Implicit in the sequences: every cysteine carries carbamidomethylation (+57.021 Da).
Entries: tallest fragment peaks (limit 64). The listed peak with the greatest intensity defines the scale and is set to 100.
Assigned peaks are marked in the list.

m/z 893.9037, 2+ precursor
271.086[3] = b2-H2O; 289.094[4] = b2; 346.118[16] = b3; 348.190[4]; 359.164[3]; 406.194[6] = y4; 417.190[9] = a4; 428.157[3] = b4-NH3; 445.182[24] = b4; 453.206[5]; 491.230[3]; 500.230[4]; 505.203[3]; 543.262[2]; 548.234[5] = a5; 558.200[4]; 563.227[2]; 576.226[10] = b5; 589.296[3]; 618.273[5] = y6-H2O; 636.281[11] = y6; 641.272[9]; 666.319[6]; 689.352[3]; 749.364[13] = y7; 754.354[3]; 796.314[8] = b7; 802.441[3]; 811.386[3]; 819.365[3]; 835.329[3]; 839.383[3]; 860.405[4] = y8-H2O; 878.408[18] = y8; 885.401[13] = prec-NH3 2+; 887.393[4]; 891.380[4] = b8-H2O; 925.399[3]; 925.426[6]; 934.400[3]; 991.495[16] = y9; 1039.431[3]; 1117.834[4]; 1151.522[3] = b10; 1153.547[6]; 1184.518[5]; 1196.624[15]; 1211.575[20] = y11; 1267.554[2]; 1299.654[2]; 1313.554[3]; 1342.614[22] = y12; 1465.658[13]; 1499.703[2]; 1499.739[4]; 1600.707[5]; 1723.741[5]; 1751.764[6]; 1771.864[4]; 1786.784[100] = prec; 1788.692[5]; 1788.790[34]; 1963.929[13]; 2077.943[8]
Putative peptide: CQGVMGYLELTESDGK
ID confidence: near certain
Competing matches: none in contention
Modified residues: only the fixed ones; Elemental formula: C74H119N19O28S2; Calculated monoisotopic mass: 1785.7913 Da; Mass error: +0.8 ppm; Share of listed intensity explained: 59%; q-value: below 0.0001; Observed mass: 1785.793 Da; Stretches of unproven order: C1-Q2, G6-Y7, T11-E12, S13-K16

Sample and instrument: Protease for the digest: trypsin. Mass spectrometer used: timsTOF Pro.